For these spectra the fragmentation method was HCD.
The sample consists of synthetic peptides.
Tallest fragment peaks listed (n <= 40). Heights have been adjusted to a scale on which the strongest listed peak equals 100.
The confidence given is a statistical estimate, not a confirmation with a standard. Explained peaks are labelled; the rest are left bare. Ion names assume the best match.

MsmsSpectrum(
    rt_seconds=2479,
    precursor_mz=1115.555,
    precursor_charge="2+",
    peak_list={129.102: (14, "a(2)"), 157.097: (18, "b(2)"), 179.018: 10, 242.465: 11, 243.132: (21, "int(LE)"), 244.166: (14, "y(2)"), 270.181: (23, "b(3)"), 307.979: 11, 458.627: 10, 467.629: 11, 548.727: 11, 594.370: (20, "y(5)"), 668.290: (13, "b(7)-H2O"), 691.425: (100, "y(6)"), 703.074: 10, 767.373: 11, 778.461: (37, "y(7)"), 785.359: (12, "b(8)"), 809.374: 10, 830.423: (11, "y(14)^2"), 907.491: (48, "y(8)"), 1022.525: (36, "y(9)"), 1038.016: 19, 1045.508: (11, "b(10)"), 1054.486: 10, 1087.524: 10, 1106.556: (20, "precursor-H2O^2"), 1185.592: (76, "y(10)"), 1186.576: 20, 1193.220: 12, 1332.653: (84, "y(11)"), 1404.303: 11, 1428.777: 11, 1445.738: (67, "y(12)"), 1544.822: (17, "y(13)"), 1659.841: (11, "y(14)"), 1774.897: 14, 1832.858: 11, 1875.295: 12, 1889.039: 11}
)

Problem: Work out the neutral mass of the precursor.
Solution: The m/z less the proton mass (1.00728), all multiplied by 2, is 2229.095 Da.

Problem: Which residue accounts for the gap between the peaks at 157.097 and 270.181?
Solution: Gap of 113.084 observed, consistent with residue mass 113.084 for leucine or isoleucine (L/I).

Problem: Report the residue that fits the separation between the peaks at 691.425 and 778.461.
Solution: It works out to 87.036, which fits serine (S) (residue mass 87.032).

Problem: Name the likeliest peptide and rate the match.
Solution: GVLEGDDVLFYDESPPPRPK, secure, 99%

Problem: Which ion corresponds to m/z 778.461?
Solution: The identity of the m/z 778.461 peak is y(7): the last 7 residues (SPPPRPK), charge 1+.

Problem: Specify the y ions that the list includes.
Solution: y2, y5, y6, y7, y8, y9, y10, y11, y12, y13 and y14.

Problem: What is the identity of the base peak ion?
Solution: m/z 691.425, ion y(6), the last 6 residues (PPPRPK), charge 1+.

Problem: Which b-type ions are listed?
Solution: b2, b3, b8 and b10.